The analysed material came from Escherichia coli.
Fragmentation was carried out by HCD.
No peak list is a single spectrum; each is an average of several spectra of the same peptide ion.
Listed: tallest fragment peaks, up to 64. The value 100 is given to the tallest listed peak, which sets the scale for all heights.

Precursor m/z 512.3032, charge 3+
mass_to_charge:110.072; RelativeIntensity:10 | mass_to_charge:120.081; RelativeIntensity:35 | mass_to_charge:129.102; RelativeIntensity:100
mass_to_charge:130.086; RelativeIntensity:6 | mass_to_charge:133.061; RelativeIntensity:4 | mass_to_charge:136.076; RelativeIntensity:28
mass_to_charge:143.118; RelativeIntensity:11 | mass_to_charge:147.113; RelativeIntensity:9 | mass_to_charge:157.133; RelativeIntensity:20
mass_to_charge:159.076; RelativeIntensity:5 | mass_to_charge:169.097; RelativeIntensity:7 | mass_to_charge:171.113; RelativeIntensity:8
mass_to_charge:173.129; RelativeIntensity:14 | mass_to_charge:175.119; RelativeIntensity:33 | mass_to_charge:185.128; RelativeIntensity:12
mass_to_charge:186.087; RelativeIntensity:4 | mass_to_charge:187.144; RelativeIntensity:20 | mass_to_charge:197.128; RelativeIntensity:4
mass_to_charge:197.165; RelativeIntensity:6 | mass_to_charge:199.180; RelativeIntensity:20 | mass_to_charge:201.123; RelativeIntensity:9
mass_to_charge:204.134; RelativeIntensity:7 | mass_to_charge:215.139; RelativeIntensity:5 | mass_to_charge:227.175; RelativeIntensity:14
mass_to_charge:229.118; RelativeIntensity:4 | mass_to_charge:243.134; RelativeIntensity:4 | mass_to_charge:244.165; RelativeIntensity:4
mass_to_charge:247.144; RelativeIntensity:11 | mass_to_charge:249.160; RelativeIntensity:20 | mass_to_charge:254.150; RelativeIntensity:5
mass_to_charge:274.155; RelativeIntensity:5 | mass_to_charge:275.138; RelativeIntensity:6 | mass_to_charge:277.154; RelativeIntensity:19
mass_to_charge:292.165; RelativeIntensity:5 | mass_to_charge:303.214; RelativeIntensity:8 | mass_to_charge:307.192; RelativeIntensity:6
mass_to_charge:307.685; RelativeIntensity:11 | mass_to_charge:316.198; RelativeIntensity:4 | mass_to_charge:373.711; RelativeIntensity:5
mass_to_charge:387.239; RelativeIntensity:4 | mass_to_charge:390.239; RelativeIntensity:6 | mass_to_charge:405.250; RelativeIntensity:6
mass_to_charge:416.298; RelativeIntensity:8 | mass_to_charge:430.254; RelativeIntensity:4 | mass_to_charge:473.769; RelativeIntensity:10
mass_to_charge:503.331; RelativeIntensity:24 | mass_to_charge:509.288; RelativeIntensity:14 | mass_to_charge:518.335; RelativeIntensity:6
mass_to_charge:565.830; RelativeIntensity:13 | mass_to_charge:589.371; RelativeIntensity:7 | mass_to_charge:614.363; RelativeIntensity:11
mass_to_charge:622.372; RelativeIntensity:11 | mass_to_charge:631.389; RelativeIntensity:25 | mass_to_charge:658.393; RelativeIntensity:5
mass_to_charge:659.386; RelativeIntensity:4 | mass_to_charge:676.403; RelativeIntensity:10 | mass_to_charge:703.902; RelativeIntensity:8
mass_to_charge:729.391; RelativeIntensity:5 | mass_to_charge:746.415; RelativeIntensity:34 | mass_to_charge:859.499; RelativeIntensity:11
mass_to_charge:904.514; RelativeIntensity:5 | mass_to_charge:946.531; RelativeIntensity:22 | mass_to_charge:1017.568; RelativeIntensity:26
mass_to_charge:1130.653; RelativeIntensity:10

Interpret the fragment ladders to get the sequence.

The neutral mass calculated from the precursor m/z 512.3032 and charge 3+ is 1533.888 Da.

y fragments, read from the C-terminus, starting with one water and one proton (19.018):
y1 175.119: +156.101 = R
y2 303.214: +128.095 = K
y3 416.298: +113.084 = L/I
y4 503.331: +87.033 = S
y5 631.389: +128.058 = Q
y6 746.415: +115.026 = D
y7 859.499: +113.084 = L/I
y8 946.531: +87.032 = S
y9 1017.568: +71.037 = A
y10 1130.653: +113.085 = L/I
Gap between the last y ion and the whole peptide (MH+): 404.24 = a gap, left open

b ions in order from the N-terminus, measured from a proton (1.007):
b2 292.165: +291.158 = maybe K + Y; order not shown
b3 405.250: +113.085 = L/I
b4 518.335: +113.085 = L/I
b5 589.371: +71.036 = A
b6 676.403: +87.032 = S
b8 904.514: +228.111 = maybe D + L/I, or E + V, or M + P; order not shown

That gives <291.158>LLASLDQSLKR; these steps do not settle the rest. Mass does not tell L from I, so L stands for either.

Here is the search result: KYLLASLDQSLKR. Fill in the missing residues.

KY weighs 291.158, for the gap of 291.158.
Its calculated mass is 1533.888 Da, and the precursor gives 1533.888.

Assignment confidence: confident
Assignments: imm. Y (136.076); internal LA-28 (157.133); internal AS (159.076); internal SL-28 (173.129); y1 (175.119); internal LA (185.128); internal LL-28 (199.180); internal SL (201.123); internal LL (227.175); internal LD (229.118); internal YL-28 (249.160); b2-18 (274.155); b2-17 (275.138); internal YL (277.154); b2 (292.165); y2 (303.214); y5-18(2+) (307.192); y5-17(2+) (307.685); y5(2+) (316.198); y6(2+) (373.711); b3-18 (387.239); internal YLL (390.239); b3 (405.250); y3 (416.298); y7(2+) (430.254); y8(2+) (473.769); y4 (503.331); y9(2+) (509.288); b4 (518.335); y10(2+) (565.830); b5 (589.371); y5-17 (614.363); y11(2+) (622.372); y5 (631.389); b6-18 (658.393); b6-18 M+1 (659.386); b6 (676.403); y12(2+) (703.902); y6-17 (729.391); y6 (746.415); y7 (859.499); b8 (904.514); y8 (946.531); y9 (1017.568); y10 (1130.653)